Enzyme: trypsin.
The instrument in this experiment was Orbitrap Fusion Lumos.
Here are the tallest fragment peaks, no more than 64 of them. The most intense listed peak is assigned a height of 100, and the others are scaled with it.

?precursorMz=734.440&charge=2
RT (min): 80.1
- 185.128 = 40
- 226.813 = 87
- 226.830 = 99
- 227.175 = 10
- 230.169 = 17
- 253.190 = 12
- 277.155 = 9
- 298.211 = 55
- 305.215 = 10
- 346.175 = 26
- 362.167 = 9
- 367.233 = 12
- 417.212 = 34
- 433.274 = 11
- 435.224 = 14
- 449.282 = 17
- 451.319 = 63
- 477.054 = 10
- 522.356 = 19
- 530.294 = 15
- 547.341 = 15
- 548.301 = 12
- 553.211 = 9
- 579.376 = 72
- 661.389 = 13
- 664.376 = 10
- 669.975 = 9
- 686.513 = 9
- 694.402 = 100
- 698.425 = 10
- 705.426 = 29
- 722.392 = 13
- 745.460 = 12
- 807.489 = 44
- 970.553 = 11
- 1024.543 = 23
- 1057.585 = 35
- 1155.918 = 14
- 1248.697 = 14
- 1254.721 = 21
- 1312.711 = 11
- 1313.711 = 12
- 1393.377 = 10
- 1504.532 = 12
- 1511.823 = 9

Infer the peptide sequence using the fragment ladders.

Precursor: m/z 734.440; charge: 2+; neutral mass: 1466.865 Da.

Beginning at water plus a proton (19.018), read the y ions from the C-terminus:
y1 451.319: +432.301 = K(+304.21)
y2 522.356: +71.037 = A
y3 579.376: +57.020 = G
y4 694.402: +115.026 = D
y5 807.489: +113.087 = L/I
y6 970.553: +163.064 = Y
y7 1057.585: +87.032 = S
Delta mass, final y ion to intact peptide (MH+): 410.29 = a stretch that the mass alone does not identify

b ions read from the N-terminal end; the starting point is a proton (1.007):
b2 185.128: +184.121 = a gap that could be A + L/I
b3 298.211: +113.083 = L/I
b? 661.389: +363.178 = a stretch that the mass alone does not identify

Joining the ladders at b 298.211 and y 1057.585: 113.08 = L/I

Sequence with mass gaps: (184.121 Da)LLSYLDGAK(+304.21). L stands for leucine or isoleucine, which have the same mass.

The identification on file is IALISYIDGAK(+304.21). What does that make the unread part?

184.121 = IA (calculated 184.121)
The peptide's calculated mass is 1466.867 Da.

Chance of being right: 99%
Annotation:
| m/z | ion |
|---|---|
| 694.402 | y4 |
| 579.376 | y3 |
| 451.319 | y1 |
| 298.211 | b3 |
| 807.489 | y5 |
| 185.128 | b2 |
| 1057.585 | y7 |
| 522.356 | y2 |
| 661.389 | b6 |
| 970.553 | y6 |
| 305.215 | whole tag |
| 227.175 | int(LI) |
| 277.155 | int(YI) |